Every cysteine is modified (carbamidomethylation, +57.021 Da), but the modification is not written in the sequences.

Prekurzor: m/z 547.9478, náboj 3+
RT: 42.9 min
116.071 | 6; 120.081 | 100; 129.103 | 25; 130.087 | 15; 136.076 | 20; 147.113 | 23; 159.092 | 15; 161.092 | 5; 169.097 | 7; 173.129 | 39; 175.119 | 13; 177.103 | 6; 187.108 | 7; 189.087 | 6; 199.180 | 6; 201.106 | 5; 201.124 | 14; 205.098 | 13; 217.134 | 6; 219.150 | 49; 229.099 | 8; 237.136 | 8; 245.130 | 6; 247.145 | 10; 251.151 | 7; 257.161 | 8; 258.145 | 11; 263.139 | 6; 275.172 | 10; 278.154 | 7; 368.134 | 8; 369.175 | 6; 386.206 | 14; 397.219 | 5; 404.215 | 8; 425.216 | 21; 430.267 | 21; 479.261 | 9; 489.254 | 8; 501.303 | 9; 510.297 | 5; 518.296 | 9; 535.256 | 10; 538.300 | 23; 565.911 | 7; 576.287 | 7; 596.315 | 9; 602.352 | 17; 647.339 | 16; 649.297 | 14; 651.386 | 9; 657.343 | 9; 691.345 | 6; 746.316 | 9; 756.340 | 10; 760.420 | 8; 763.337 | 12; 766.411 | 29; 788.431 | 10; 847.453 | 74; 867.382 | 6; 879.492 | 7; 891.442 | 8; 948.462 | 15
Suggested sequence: STVHLIDLNNMEQK (confidence 99%)
Modified residues: none
Molecular formula: C69H116N20O24S
Theoretical neutral mass: 1640.8192 Da
Intensity explained: 30%
Bond coverage: 11 of 13
Measured neutral mass: 1640.822 Da
Residues whose order the peaks leave open: S1-T2, V3-H4
Matched peaks: 129.103 y1-H2O, 130.087 y1-NH3, 147.113 y1, 161.092 a2, 189.087 b2, 257.161 y2-H2O, 258.145 y2-NH3, 275.172 y2, 386.206 y3-H2O, 397.219 a4, 404.215 y3, 425.216 b4, 479.261 internal-HLID, 535.256 y4, 538.300 b5, 649.297 y5, 651.386 b6, 746.316 y6-NH3, 763.337 y6, 766.411 b7, 879.492 b8
Likely also present: FVSLEETIR (2+, m/z 547.30): 175.119 y1, 247.145 b2, 518.296 y4, 647.339 y5, 760.420 y6, 847.453 y7

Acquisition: Digestion of the proteins employed trypsin. Spectra were acquired by HCD fragmentation.